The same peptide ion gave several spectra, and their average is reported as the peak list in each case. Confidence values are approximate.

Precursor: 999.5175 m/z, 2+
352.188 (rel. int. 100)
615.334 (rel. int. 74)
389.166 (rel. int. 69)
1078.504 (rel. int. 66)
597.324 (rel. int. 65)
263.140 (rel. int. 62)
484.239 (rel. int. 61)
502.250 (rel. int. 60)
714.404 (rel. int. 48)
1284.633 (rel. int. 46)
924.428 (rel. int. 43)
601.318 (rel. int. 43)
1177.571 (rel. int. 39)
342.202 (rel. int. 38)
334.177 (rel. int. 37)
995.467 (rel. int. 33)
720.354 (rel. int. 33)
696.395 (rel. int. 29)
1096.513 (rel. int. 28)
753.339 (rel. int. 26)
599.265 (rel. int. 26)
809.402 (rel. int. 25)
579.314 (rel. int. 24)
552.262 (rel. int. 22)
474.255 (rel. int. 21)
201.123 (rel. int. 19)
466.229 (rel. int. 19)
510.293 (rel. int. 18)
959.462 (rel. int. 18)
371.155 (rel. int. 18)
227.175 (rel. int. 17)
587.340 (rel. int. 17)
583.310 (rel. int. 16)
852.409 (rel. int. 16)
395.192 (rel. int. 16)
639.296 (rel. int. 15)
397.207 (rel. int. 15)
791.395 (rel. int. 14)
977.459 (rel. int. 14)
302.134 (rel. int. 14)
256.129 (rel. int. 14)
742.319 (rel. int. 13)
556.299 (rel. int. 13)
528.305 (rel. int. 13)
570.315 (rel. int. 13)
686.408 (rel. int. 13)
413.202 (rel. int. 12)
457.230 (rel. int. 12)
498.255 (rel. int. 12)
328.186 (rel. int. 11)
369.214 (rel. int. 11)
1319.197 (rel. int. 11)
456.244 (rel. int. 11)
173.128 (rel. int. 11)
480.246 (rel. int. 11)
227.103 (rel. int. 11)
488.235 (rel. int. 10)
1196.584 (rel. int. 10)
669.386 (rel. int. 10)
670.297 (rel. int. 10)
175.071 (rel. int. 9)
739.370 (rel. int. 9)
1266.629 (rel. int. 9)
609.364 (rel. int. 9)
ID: SSVDILVPDLPESVADATVA 0.90
Calculated mass: 1997.0205 Da; Matched intensity: 43%; Bonds covered: 6 of 19; Species: Escherichia coli; Order taken from the database: V3-D4, P8-L10, P11-A20
Fragment matches:
b_2+	175.071
b_3-H2O+	256.129
internal-SVD	302.134
internal-VDI	328.186
internal-DIL	342.202
b_4-H2O+	371.155
b_4+	389.166
internal-PESV	413.202
a_5+	474.255
b_5-H2O+	484.239
b_5+	502.250
internal-PDLPE	552.262
a_6+	587.340
b_6-H2O+	597.324
internal-PESVAD	599.265
b_6+	615.334
internal-PDLPES	639.296
a_7+	686.408
b_7-H2O+	696.395
b_7+	714.404
y_10+	959.462
y_13-H2O+	1266.629
y_13+	1284.633

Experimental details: The sample material stems from Escherichia coli. Tandem mass spectra were obtained by HCD.